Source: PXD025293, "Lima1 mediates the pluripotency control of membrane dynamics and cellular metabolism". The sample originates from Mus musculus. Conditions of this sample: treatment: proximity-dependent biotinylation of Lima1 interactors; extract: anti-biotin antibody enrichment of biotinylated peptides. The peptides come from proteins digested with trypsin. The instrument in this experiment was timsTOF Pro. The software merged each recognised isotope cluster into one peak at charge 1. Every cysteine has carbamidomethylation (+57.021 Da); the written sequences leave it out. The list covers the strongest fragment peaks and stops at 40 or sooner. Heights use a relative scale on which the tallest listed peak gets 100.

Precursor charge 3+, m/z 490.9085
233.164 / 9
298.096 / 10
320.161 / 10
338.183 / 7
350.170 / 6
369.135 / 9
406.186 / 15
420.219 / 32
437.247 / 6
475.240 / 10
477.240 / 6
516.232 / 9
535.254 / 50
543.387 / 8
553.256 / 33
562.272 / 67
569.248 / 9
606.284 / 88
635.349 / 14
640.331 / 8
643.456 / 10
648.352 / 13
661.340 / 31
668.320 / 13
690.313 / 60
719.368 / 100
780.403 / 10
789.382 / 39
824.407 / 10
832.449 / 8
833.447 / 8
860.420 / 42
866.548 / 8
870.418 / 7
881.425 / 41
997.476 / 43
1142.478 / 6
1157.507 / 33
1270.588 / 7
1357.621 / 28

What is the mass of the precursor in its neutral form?
1469.704 Da, which is the difference m/z − 1.00728 multiplied by 3.

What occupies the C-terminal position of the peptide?
Arginine, symbol R.

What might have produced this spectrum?
LSLCHAVHFCAR [99%]

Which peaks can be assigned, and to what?
369.135 (internal CHA); 406.186 (y3); 553.256 (y4); 690.313 (y5); 789.382 (y6); 860.420 (y7); 997.476 (y8); 1157.507 (y9); 1270.588 (y10); 1357.621 (y11)

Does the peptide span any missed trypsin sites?
No missed sites.

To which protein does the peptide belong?
Small ribosomal subunit protein mS29 (Dap3, Q9ER88), residues 129 to 140.

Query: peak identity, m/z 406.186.
For m/z 406.186, the assignment is y3: the last 3 residues (CAR), charge 1+.

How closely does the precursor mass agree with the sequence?
m/z (calc) = 490.9079; error = +1.1 ppm.